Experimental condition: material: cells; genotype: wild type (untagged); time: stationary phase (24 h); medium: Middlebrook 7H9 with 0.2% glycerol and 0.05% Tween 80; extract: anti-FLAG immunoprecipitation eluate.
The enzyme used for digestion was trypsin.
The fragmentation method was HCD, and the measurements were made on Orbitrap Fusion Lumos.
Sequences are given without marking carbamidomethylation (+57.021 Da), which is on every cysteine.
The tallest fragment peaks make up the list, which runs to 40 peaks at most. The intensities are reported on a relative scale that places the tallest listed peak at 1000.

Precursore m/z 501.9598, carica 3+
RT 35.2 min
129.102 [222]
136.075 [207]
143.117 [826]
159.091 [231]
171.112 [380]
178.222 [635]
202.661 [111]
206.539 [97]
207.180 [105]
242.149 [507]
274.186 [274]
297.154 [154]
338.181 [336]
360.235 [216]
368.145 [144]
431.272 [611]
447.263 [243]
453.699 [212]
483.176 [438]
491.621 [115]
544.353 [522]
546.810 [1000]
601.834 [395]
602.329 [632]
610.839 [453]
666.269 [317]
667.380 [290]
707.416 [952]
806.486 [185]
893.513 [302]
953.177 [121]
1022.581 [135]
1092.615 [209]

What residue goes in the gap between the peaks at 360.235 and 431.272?
With a residue mass of 71.037, alanine (A) matches the gap of 71.037.

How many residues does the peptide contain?
Peptide length = 15 residues.

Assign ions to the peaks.
y3 +GRK at 360.235 | y4 +A at 431.272 | y5 +I at 544.353 | y6 +Y at 707.416 | y7 +V at 806.486 | y8 +S at 893.513 | y8++ at 447.263 | y11 +AGA at 1092.615 | y11++ at 546.810 | y12++ +Q at 610.839 | y13++ +L at 667.380 | b2 +GL at 171.112 | y1-H2O at 129.102 | y12-H2O++ at 601.834 | y12-NH3++ at 602.329 | a2 at 143.117 | LQ internal at 242.149 | imm Y at 136.075

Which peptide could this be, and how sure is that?
GLLQAGASVYIAGRK [very strong, 99%]

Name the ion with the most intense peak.
The annotation at m/z 546.810 is y11++, which stands for the last 11 residues (AGASVYIAGRK), charge 2+.